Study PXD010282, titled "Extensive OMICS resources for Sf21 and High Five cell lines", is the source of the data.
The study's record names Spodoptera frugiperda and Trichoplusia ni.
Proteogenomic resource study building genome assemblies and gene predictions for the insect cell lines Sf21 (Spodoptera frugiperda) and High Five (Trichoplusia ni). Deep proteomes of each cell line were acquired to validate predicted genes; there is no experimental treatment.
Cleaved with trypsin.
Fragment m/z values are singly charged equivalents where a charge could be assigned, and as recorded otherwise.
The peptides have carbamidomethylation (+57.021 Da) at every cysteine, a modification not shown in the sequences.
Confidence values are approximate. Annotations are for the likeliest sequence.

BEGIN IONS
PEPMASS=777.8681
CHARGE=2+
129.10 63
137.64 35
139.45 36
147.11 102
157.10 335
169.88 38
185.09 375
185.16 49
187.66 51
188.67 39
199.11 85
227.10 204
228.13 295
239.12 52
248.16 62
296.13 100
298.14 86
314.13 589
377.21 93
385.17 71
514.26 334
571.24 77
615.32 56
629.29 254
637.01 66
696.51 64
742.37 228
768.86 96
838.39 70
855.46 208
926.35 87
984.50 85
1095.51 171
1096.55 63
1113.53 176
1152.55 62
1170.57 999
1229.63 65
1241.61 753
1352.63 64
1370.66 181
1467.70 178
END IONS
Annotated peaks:
147.11  y1 +K
377.21  y3 +TE
514.26  y4 +H
629.29  y5 +D
742.37  y6 +I
855.46  y7 +I
984.50  y8 +E
1113.53  y9 +E
1170.57  y10 +G
1241.61  y11 +A
1370.66  y12 +E
1467.70  y13 +P
185.09  b2 +SP
314.13  b3 +E
385.17  b4 +A
571.24  b6 +GE
129.10  y1-H2O
1095.51  y9-H2O
1152.55  y10-H2O
1352.63  y12-H2O
296.13  b3-H2O
157.10  a2
768.86  prec-H2O++
199.11  int. PE-CO
227.10  int. PE
239.12  int. HT
298.14  int. PEA
Best match: SPEAGEEIIDHTEK
Probability correct: 0.99
Competing matches: -
Mods: none; Mass error: +0.5 ppm; Intensity explained: 85%; Backbone bonds with an ion: 12 of 13; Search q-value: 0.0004; Source protein: Importin subunit alpha (LOC113498599, A0A7E5W2I6); Neutral mass: 1553.722 Da; Specificity: one end was not made by the enzyme; Residues whose order the peaks leave open: T12-E13